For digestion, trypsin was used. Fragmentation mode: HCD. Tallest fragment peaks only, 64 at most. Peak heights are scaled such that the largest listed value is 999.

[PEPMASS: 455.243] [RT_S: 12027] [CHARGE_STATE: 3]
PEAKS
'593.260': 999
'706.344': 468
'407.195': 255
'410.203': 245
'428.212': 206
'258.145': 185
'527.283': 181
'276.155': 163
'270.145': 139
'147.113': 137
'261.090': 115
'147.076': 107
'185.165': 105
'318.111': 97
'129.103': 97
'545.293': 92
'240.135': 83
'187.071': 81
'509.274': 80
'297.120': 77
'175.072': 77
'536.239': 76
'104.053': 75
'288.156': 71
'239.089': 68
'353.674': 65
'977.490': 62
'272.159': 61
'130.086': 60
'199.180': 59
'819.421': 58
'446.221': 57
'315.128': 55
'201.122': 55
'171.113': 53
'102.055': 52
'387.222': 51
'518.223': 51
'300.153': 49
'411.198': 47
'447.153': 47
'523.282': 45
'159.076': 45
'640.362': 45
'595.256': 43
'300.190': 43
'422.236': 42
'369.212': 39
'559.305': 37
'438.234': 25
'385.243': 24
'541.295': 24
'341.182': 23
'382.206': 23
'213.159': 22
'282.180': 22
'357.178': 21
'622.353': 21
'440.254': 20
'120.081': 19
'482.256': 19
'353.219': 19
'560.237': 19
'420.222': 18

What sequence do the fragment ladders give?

The precursor ion (m/z 455.243, charge 3+) has a neutral mass of 1362.707 Da.

Start at 19.018 (water plus a proton) and follow the y series from the C-terminus:
y1 147.113: +128.095 = K
y2 276.155: +129.042 = E
y3 407.195: +131.040 = M
y4 536.239: +129.044 = E
y5 593.260: +57.021 = G
y6 706.344: +113.084 = L/I
y7 819.421: +113.077 = L/I
y9 977.490: +158.069 = maybe A + S, or G + T; order not shown
MH+ exceeds the last y ion by 386.22, corresponding to a gap (residues unknown)

The b series is read from the N-terminus and starts from a proton (1.007):
b2 175.072: +174.065 = perhaps S + S
b3 288.156: +113.084 = L/I
b4 387.222: +99.066 = V
b6 545.293: +158.071 = maybe A + S, or G + T; order not shown

These singly charged ions give only part of the sequence: {174.065}LV{158.071}LLGEMEK. Each L may be isoleucine.

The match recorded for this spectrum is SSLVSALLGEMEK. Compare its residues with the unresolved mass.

The gap of 174.065 is SS, calculated 174.064.
The gap of 158.071 is SA, calculated 158.069.
The whole peptide comes to 1362.706 Da, against 1362.707 measured.

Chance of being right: 99%
Explained peaks: 147.113 [y1], 276.155 [y2], 407.195 [y3], 536.239 [y4], 593.260 [y5], 706.344 [y6], 353.674 [y6^2+], 819.421 [y7], 977.490 [y9], 175.072 [b2], 288.156 [b3], 387.222 [b4], 545.293 [b6], 129.103 [y1-H2O], 130.086 [y1-NH3], 258.145 [y2-H2O], 518.223 [y4-H2O], 270.145 [b3-H2O], 369.212 [b4-H2O], 527.283 [b6-H2O], 640.362 [b7-H2O], 147.076 [a2], 159.076 [int SA], 171.113 [int LG], 185.165 [int LV-CO], 187.071 [int GE], 201.122 [int SL], 213.159 [int LV], 261.090 [int EM], 272.159 [int SAL], 282.180 [int SLV-H2O], 300.153 [int LGE], 300.190 [int SLV], 318.111 [int GEM], 385.243 [int SALL], 447.153 [int GEME], 102.055 [immonium E], 104.053 [immonium M]